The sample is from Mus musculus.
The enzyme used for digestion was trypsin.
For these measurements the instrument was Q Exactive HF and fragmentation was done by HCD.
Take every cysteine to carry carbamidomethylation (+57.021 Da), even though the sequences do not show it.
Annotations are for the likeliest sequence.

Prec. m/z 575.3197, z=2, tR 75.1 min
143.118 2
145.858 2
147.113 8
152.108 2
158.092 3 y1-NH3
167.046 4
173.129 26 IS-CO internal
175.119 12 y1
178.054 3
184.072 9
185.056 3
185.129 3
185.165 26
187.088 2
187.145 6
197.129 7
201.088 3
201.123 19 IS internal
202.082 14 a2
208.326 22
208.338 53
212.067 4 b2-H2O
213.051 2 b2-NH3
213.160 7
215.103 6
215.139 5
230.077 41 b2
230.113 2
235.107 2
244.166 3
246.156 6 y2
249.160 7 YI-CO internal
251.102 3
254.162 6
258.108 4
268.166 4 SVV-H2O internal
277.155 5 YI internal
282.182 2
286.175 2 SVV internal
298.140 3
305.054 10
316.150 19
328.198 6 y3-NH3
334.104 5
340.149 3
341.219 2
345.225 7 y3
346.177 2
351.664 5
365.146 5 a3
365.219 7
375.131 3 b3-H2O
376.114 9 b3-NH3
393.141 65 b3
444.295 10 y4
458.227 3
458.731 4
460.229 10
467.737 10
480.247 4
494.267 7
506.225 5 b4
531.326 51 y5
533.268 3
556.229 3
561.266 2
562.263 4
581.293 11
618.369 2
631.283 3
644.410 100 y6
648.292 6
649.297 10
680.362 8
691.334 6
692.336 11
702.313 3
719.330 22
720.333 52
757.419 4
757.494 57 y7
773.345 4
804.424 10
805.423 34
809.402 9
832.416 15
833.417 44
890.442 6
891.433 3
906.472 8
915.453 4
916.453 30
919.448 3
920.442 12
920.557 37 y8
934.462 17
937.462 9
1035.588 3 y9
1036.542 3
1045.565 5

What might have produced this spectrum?
NDYIISVVAR [99%]